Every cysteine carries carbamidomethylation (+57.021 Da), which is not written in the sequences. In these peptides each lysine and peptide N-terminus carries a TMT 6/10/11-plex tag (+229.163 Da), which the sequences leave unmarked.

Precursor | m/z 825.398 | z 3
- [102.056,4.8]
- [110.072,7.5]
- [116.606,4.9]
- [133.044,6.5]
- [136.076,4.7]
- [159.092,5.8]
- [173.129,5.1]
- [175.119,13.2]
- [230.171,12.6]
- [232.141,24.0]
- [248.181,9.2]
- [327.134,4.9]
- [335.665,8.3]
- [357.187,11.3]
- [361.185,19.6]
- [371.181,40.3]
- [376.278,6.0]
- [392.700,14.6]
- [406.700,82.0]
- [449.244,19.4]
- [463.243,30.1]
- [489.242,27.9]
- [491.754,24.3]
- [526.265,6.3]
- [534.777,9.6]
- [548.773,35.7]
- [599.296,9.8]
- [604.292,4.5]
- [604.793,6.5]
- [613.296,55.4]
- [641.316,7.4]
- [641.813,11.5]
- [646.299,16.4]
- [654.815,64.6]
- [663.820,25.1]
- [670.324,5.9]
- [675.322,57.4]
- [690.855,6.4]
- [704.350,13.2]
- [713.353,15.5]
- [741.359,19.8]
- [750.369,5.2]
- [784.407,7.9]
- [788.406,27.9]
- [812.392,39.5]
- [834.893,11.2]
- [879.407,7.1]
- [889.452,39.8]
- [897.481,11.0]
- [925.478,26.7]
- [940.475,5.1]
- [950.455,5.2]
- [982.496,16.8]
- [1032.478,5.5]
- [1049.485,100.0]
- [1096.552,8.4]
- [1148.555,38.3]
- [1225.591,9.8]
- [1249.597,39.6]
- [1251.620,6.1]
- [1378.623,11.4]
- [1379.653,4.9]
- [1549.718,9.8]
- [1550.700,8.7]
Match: HCE[Methyl]AALGNETVCTLWQEGR (prob. 90%)
Modified residues: methylation on E3
Molecular formula: C101[13C]4H165N30[15N]O34S2
Monoisotopic mass: 2473.1681 Da
Explained intensity: 82%
Cleavages seen: 16 of 18
Species: Rattus norvegicus
Neutral mass: 2473.172 Da
Order not fixed by the main ion series: H1-E3
Fragment matches: y1 +R 175.119, y2 +G 232.141, y3 +E 361.185, y4 +Q 489.242, y5 +W 675.322, y6 +L 788.406, y7 +T 889.452, y8 +C 1049.485, y9 +V 1148.555, y10 +T 1249.597, y13 +GNE 1549.718, b3 +HCE[Methyl] 670.324, b3^2+ 335.665, b4 +A 741.359, b4^2+ 371.181, b5 +A 812.392, b5^2+ 406.700, b6 +L 925.478, b6^2+ 463.243, b7 +G 982.496, b7^2+ 491.754, b8 +N 1096.552, b8^2+ 548.773, b9 +E 1225.591, b9^2+ 613.296, b10^2+ +T 663.820, b11^2+ +V 713.353, b9-H2O^2+ 604.292, b10-H2O^2+ 654.815, b11-H2O^2+ 704.350, b13-H2O^2+ 834.893, a6 897.481, E immonium 102.056, H immonium 110.072, C(cam) immonium 133.044, W immonium 159.092, intact tag 230.171, b9-H2O^2+ isotope 604.793

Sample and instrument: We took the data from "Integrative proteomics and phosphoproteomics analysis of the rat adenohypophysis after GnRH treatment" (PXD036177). Species sampled: Rattus norvegicus. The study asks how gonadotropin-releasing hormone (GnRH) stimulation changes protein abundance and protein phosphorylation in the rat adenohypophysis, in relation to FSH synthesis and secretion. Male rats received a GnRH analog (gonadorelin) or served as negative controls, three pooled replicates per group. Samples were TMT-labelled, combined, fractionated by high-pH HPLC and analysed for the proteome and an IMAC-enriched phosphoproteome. Conditions of this sample: material: adenohypophysis; multiplexed conditions: negative control and GnRH (gonadorelin) treated. The peptides result from digestion with trypsin. The fragmentation method was HCD, and the measurements were made on Q Exactive HF.